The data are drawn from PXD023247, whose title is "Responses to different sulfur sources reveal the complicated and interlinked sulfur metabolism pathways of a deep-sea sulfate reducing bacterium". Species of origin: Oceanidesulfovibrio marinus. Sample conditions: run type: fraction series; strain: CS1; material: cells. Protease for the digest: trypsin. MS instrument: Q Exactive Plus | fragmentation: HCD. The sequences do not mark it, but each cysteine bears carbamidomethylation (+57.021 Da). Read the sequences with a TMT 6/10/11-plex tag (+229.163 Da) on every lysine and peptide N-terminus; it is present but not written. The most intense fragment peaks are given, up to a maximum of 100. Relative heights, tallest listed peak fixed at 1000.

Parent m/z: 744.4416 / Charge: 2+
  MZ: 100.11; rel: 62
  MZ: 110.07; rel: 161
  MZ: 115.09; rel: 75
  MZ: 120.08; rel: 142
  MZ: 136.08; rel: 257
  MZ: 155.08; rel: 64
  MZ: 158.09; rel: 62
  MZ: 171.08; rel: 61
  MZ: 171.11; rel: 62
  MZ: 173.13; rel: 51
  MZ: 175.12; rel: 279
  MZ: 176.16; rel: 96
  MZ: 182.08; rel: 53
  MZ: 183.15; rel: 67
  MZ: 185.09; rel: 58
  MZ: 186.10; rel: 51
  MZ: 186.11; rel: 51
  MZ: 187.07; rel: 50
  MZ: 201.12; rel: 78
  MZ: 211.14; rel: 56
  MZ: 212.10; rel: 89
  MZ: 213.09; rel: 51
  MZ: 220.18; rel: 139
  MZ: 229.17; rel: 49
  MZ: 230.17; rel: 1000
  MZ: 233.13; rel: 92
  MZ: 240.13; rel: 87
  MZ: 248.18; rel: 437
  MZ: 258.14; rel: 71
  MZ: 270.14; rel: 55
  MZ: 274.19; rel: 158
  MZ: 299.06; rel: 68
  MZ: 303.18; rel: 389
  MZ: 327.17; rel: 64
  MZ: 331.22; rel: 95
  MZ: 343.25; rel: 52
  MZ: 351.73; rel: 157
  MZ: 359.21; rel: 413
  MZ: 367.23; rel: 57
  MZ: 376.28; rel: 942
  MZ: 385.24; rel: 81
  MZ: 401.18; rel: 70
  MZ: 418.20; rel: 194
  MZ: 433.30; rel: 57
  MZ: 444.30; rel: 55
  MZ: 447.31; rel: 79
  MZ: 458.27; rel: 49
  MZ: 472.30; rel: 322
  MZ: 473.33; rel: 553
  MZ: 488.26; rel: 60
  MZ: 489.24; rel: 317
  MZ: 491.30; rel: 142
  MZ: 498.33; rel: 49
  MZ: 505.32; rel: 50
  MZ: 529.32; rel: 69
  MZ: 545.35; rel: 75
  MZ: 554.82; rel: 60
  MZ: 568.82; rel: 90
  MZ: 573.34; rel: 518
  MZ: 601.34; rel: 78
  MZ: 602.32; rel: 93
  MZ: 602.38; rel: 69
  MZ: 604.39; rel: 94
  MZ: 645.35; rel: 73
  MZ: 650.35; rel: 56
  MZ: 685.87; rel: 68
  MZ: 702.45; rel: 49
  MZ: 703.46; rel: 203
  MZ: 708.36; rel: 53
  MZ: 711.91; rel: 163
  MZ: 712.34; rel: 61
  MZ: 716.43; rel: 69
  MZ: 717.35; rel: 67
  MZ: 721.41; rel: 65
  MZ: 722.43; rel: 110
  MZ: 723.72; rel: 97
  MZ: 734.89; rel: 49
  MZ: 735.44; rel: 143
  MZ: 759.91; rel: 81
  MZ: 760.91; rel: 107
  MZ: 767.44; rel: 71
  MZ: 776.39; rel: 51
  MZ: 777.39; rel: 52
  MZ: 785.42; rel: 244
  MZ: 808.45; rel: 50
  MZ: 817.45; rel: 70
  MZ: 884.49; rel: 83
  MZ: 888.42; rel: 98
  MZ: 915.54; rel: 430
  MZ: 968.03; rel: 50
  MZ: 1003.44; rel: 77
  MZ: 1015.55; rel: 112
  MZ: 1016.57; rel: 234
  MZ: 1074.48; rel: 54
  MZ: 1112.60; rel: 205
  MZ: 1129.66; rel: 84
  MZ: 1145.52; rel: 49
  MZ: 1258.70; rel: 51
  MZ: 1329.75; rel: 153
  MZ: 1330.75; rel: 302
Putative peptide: ELTPDVIDK
Match confidence: 99%
PTMs: only the fixed ones
Chemical formula: C61[13C]8H116N12[15N]2O21
Cleavages seen: 7 of 8
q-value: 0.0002
Protein match: Xanthine dehydrogenase family protein subunit M (DQK91_14280, A0A6P1ZIL5)
Position in protein: 283-291
Observed mass: 1486.869 Da
Order taken from the database: P4-D5
Ions assigned:
mz,ion
230.17,tag ion
331.22,a1
359.21,b1
376.28,y1
444.30,a2
458.27,y6^2
472.30,b2
491.30,y2
545.35,a3
573.34,b3
604.39,y3
703.46,y4
785.42,b5
884.49,b6
915.54,y6
1112.60,b8
1129.66,y8